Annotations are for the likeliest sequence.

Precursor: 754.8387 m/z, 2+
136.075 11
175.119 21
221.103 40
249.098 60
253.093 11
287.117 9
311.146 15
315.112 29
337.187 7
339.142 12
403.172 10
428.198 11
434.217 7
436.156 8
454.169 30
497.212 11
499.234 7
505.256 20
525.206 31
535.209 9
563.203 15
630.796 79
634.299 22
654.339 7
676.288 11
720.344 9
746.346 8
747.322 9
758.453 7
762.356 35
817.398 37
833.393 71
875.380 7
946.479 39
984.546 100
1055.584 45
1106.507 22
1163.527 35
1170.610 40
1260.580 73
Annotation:
| m/z | ion |
|---|---|
| 175.119 | y1 +R |
| 434.217 | y3 +C(+57.02)V |
| 505.256 | y4 +A |
| 634.299 | y5 +E |
| 762.356 | y6 +Q |
| 833.393 | y7 +A |
| 946.479 | y8 +L |
| 1106.507 | y9 +C(+57.02) |
| 1163.527 | y10 +G |
| 1260.580 | y11 +P |
| 630.796 | y11^2+ |
| 249.098 | b2 +(-17.03)-QH |
| 403.172 | b4 +PG |
| 563.203 | b5 +C(+57.02) |
| 676.288 | b6 +L |
| 747.322 | b7 +A |
| 875.380 | b8 +Q |
| 221.103 | a2 |
| 535.209 | a5 |
| 315.112 | internal PGC(+57.02) |
| 428.198 | internal PGC(+57.02)L |
| 499.234 | internal PGC(+57.02)LA |
Best candidate: (-17.03)-QHPGC(+57.02)LAQEAC(+57.02)VR, probability 0.99
Modifications: cyclisation to pyroglutamate on the N-terminus, carbamidomethylation on C5 and carbamidomethylation on C11; Formula: C61H97N21O20S2; Share of listed intensity explained: 61%; Source protein: Peroxisomal bifunctional enzyme (EHHADH, Q08426); Protein positions: 223-235; Taxon: Homo sapiens
Another precursor seems to contribute: GGSHDAPENTLAAIR, 2+, precursor 754.87. Ions: b4 339.142, b5 454.169, b6 525.206, y7 758.453, y9 984.546, y10 1055.584, y11 1170.610

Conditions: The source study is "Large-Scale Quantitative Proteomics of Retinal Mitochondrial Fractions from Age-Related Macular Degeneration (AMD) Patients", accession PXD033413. The sample derives from Homo sapiens. Experimental condition: material: retinal pigment epithelium, organelle-enriched fraction; clinical group: early AMD (Minnesota Grading System stage 2). Digestion was done with trypsin. Instrument: Orbitrap Fusion Lumos.